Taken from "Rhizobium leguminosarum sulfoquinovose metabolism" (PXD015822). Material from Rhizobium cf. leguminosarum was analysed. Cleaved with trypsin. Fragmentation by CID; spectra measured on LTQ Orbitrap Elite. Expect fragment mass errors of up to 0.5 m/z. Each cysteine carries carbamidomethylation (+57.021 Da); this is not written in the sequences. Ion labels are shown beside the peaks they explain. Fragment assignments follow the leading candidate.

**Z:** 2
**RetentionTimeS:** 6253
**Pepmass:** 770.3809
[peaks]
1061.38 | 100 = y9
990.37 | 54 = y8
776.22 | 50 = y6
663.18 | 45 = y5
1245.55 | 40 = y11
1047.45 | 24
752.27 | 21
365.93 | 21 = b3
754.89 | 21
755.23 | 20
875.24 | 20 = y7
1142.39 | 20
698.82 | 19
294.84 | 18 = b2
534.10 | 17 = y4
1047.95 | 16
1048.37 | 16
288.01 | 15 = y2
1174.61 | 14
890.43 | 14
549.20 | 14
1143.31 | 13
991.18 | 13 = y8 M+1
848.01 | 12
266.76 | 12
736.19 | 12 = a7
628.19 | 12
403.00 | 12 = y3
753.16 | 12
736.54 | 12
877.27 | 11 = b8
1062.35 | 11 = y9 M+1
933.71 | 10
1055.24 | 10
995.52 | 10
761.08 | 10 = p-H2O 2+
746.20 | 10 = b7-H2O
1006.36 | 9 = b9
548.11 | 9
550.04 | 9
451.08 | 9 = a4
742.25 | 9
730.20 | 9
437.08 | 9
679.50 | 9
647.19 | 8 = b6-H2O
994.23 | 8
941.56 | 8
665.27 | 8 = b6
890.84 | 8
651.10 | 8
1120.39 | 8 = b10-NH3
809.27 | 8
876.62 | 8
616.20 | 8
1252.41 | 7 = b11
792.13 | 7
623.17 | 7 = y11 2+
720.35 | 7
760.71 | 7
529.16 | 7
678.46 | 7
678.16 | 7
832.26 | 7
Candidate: YMAIADVIEMDLR
Match probability: 0.99
Other candidates: none in contention
Modifications: none
Formula: C67H110N16O21S2
Calculated mass: 1538.7473 Da
Precursor mass error: -0.0 ppm
Intensity explained: 53%
Bond coverage: 10 of 12
Order taken from the database: Y1-M2, L12-R13